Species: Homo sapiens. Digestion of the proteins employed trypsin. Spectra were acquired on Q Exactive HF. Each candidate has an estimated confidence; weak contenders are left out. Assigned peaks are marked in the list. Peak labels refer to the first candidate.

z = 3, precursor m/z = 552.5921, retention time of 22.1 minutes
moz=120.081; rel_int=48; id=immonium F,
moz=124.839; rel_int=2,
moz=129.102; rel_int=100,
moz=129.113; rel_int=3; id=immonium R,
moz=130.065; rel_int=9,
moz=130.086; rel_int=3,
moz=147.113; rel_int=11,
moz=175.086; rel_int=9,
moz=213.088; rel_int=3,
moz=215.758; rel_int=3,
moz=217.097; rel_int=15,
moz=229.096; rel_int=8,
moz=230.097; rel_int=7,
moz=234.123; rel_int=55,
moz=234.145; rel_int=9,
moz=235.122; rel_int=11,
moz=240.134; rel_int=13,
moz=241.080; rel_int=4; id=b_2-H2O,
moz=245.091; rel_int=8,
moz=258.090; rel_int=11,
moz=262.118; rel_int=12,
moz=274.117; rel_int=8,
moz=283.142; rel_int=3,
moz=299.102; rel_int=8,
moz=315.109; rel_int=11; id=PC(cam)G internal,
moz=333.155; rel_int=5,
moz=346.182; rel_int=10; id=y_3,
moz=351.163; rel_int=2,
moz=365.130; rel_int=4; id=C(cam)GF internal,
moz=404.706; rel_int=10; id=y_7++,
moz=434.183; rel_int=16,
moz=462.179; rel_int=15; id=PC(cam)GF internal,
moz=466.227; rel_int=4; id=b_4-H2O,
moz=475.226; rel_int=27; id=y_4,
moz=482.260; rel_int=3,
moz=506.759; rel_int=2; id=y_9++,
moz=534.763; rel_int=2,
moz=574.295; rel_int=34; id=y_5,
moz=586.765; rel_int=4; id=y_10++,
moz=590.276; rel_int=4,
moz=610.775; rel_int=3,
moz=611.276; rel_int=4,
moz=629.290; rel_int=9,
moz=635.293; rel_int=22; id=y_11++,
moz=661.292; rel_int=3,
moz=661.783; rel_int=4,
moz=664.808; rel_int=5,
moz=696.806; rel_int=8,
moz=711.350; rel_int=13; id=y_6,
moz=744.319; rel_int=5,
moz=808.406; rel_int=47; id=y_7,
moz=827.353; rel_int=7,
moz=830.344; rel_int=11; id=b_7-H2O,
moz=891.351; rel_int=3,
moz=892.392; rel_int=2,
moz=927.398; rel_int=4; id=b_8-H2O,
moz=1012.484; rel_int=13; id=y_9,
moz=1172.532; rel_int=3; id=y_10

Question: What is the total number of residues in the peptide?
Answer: Its length is 14 residues.

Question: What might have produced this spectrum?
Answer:
1) EEKPC(cam)GFPHVENGR (99%)

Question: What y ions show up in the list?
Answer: y3, y4, y5, y6, y7, y9, y10 and y11.